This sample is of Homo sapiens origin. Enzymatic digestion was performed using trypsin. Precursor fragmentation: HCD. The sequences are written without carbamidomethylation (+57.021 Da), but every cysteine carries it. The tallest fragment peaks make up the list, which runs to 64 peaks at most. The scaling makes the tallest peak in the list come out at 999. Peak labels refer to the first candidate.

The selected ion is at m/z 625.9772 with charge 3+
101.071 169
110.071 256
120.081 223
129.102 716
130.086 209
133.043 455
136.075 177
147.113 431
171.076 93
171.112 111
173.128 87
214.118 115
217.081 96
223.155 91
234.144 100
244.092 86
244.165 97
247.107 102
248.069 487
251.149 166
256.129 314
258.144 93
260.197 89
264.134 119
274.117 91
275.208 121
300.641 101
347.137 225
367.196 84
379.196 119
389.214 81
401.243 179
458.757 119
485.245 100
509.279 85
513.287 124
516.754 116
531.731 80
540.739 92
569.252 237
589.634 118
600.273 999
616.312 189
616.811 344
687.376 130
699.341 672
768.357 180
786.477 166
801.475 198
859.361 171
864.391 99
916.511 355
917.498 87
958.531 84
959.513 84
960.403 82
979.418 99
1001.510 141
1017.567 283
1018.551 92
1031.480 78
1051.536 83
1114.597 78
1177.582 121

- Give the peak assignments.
  y1 +K 147.113, y2 +K 275.208, y7 801.475, y7(2+) 401.243, y8 +N(+0.98) 916.511, y8(2+) 458.757, y9 +T 1017.567, y9(2+) 509.279, y10 +C 1177.582, b4 485.245, b5 +D 600.273, b5(2+) 300.641, b6 +V 699.341, b7 +C 859.361, b8 +T 960.403, y1-H2O 129.102, y1-NH3 130.086, Q immonium 101.071, C(cam) immonium 133.043

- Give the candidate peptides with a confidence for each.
  DRVNDVCTN(+0.98)GQDLIKK
Probability: 99%

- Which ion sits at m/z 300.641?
  m/z 300.641 is due to b5(2+), that is, the first 5 residues (DRVND), charge 2+.

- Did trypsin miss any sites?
  Cleavage was missed after R2 and K15, for a total of 2.